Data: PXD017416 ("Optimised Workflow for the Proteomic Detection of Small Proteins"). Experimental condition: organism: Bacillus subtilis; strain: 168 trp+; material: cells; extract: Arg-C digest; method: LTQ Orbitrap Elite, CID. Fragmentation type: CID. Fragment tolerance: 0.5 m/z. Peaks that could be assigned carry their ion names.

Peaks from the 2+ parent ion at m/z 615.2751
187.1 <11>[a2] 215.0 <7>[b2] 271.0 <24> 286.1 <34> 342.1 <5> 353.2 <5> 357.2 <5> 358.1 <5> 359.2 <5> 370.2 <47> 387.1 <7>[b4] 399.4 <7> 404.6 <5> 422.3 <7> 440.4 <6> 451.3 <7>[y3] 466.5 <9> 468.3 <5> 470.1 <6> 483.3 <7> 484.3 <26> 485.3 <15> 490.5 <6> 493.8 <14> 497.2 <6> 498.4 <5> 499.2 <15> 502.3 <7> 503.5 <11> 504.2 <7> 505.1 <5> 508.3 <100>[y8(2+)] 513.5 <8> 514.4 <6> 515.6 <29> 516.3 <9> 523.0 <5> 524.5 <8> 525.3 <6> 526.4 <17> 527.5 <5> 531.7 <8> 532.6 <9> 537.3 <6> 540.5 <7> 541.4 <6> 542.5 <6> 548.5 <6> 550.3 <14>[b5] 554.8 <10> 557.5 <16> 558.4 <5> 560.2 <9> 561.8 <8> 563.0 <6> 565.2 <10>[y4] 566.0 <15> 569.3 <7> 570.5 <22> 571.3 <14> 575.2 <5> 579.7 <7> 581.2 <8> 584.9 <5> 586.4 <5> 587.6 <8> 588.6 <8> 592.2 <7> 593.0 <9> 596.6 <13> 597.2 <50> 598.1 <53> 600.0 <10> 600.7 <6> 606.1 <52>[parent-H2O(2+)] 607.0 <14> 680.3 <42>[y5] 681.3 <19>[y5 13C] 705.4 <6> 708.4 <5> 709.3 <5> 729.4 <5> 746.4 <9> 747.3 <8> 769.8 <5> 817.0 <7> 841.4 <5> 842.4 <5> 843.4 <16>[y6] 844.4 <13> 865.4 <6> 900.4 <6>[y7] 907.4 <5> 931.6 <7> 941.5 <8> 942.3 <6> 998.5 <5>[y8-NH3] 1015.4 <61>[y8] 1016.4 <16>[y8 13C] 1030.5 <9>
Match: DVDGYDNYIR
Confidence in the match: 99%
Mods: none; Elemental formula: C53H76N14O20; Mass error: -0.3 ppm; Cleavages seen: 6 of 9; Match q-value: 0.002; Precursor neutral mass: 1228.536 Da; Termini: one end was not made by the enzyme